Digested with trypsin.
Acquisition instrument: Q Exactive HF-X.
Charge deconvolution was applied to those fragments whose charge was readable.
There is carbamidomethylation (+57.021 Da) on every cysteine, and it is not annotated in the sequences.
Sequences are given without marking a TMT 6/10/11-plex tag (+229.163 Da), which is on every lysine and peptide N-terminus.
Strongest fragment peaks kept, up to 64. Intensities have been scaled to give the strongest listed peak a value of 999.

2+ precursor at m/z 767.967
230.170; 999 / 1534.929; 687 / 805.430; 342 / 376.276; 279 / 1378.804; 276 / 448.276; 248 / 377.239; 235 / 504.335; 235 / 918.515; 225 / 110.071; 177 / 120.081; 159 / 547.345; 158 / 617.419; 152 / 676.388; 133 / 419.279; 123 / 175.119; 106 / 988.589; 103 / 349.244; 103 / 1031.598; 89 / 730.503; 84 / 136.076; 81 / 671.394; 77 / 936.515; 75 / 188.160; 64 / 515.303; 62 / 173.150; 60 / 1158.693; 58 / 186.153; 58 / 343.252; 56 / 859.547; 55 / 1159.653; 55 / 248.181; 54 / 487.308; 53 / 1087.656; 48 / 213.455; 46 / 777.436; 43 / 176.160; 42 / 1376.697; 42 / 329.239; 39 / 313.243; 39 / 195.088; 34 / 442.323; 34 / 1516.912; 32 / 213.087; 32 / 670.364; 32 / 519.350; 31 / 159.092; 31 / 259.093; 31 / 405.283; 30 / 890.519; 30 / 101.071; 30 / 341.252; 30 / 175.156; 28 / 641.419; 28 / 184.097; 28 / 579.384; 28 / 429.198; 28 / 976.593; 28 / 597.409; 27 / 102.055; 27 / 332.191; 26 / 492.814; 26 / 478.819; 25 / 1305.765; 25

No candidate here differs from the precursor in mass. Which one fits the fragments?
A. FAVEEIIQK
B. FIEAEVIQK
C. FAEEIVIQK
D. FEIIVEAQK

A - FAVEEIIQK. Count the b and y ions that match: 16 for A, 8 for B, 10 for C and 6 for D.

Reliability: 99%
What each peak is:
- cleaved tag, 230.170
- parent, 1534.929
- b5, 805.430
- y1, 376.276
- b2, 448.276
- b1, 377.239
- y2, 504.335
- b6, 918.515
- F immonium, 120.081
- b3, 547.345
- y3, 617.419
- b4, 676.388
- y6, 988.589
- a1, 349.244
- b7, 1031.598
- y4, 730.503
- y8, 1158.693
- y5, 859.547
- b8, 1159.653
- y2-NH3, 487.308
- y7, 1087.656
- a5, 777.436
- a3, 519.350
- int EE, 259.093
- a6, 890.519
- Q immonium, 101.071
- int AVEE, 429.198
- E immonium, 102.055